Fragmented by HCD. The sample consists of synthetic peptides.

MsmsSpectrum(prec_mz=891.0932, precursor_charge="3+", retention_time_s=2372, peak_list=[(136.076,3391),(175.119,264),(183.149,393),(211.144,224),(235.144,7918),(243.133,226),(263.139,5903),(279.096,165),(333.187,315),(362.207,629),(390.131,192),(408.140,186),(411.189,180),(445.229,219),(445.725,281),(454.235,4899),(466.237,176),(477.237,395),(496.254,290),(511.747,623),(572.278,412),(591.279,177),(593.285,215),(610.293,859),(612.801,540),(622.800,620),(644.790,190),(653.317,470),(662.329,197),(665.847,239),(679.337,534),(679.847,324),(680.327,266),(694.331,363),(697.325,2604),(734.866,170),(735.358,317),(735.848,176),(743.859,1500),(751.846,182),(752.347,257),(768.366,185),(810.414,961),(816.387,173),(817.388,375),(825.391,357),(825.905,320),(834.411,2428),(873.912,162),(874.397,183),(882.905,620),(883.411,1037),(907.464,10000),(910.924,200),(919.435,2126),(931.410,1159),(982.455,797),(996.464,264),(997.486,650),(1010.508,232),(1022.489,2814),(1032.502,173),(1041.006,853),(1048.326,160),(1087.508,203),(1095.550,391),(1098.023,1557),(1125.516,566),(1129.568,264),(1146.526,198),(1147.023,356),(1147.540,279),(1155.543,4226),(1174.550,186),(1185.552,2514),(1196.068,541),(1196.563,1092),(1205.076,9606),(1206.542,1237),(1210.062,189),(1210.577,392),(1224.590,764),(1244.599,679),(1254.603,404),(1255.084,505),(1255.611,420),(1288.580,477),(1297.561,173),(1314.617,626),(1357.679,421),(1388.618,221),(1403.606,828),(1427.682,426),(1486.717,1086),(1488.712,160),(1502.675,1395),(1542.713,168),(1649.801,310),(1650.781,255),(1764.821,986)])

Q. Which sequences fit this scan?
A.
  YVVDNSRPPTDLEYDPLSNYSAR | 99%

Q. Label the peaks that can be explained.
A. 136.076 Y immonium | 175.119 y1+ | 183.149 int PL-CO | 211.144 int PL | 235.144 a2+ | 243.133 int LE | 263.139 b2+ | 279.096 int YD | 333.187 y3+ | 362.207 b3+ | 390.131 int EYD-H2O | 408.140 int EYD | 411.189 int PPTD | 445.229 y8-H2O++ | 445.725 y8-NH3++ | 454.235 y8++ | 466.237 b8++ | 477.237 b4+ | 496.254 y4+ | 511.747 y9++ | 591.279 b5+ | 593.285 y10++ | 610.293 y5+ | 622.800 b11++ | 653.317 int PPTDLE | 679.337 b12++ | 697.325 y6+ | 734.866 b13-H2O++ | 735.358 b13-NH3++ | 743.859 b13++ | 810.414 y7+ | 816.387 b7-H2O+ | 817.388 b7-NH3+ | 825.391 b14++ | 834.411 b7+ | 873.912 b15-H2O++ | 874.397 b15-NH3++ | 882.905 b15++ | 883.411 b15++ 13C | 907.464 y8+ | 910.924 y16-NH3++ | 919.435 y16++ | 997.486 y17++ | 1010.508 b9-H2O+ | 1022.489 y9+ | 1032.502 y18-NH3++ | 1041.006 y18++ | 1098.023 y19++ | 1129.568 b10+ | 1146.526 y20-H2O++ | 1147.023 y20-NH3++ | 1155.543 y20++ | 1185.552 y10+ | 1196.068 y21-H2O++ | 1196.563 y21-NH3++ | 1205.076 y21++ | 1244.599 b11+ | 1254.603 y22++ | 1297.561 y11-NH3+ | 1314.617 y11+ | 1357.679 b12+ | 1427.682 y12+ | 1486.717 b13+ | 1542.713 y13+ | 1649.801 b14+ | 1764.821 b15+

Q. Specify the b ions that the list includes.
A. b2, b3, b4, b5, b7, b8, b10, b11, b12, b13, b14 and b15.

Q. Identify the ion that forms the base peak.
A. Identity of m/z 907.464: y8+ - the last 8 residues (PLSNYSAR), charge 1+.

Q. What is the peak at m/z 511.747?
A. The signal at m/z 511.747 corresponds to y9++, namely the last 9 residues (DPLSNYSAR), charge 2+.